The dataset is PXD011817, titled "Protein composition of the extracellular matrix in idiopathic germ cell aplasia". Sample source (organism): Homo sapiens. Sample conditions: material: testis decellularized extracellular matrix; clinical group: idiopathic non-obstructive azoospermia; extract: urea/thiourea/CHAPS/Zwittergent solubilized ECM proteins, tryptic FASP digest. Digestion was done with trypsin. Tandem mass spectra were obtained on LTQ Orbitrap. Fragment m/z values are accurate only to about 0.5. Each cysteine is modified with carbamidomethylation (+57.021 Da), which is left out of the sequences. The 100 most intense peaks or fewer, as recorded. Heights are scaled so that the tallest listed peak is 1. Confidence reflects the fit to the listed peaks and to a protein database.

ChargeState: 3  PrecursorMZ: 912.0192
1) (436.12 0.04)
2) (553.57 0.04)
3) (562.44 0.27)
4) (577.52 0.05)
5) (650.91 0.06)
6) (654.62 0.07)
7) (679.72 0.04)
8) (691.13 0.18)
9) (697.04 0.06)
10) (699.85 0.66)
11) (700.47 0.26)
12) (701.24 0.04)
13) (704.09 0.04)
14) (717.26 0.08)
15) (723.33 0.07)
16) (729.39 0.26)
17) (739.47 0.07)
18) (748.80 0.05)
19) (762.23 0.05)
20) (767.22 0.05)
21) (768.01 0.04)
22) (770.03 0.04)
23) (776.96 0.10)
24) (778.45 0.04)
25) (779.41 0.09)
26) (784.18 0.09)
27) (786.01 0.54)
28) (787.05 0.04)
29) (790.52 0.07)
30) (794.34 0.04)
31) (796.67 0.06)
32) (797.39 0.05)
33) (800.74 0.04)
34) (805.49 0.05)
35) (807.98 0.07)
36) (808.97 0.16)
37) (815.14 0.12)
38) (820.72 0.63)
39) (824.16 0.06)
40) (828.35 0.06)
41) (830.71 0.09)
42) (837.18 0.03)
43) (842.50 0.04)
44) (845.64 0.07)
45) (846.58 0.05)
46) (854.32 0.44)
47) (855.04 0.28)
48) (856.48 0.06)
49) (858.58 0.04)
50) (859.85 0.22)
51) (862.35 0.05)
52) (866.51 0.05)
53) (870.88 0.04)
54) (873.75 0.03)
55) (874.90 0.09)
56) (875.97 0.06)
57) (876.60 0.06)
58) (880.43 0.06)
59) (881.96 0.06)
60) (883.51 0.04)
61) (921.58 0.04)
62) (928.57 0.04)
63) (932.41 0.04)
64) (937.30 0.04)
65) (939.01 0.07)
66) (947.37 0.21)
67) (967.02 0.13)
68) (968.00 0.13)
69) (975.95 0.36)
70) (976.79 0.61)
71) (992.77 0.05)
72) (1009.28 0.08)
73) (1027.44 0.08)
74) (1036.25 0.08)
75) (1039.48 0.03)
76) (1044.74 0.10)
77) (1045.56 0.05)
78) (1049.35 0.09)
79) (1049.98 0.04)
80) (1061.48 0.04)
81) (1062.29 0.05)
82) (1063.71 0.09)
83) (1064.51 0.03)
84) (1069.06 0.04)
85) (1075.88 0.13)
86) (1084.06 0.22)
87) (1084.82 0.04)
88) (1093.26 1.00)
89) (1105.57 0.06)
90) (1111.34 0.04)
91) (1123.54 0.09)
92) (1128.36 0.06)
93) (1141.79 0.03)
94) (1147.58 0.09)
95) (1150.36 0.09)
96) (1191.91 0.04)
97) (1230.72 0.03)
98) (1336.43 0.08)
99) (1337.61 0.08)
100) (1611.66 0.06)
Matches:
1. CDCNPHGSVHGDCDRTSGQCVCR (prob. 0.99)
Mods: only the fixed ones
Molecular formula: C101H160N40O40S5
Theoretical neutral mass: 2733.0319 Da
Explained intensity: 51%
Organism: Homo sapiens
Neutral mass: 2733.036 Da
Marked peaks: 436.12 b3, 562.44 y9(2+), 699.85 y11(2+), 729.39 y19(3+), 776.96 y13-H2O(2+), 779.41 y6, 784.18 b6, 786.01 y13(2+), 820.72 y21(3+), 854.32 y14(2+) or b22(3+), 947.37 y16(2+), 967.02 y17-H2O(2+), 975.95 y17(2+), 1009.28 b9-H2O, 1027.44 b9, 1044.74 y18(2+), 1084.06 y19-H2O(2+), 1093.26 y19(2+), 1105.57 y9-H2O, 1123.54 y9, 1150.36 y20(2+), 1336.43 b12, 1337.61 b12 13C, 1611.66 b14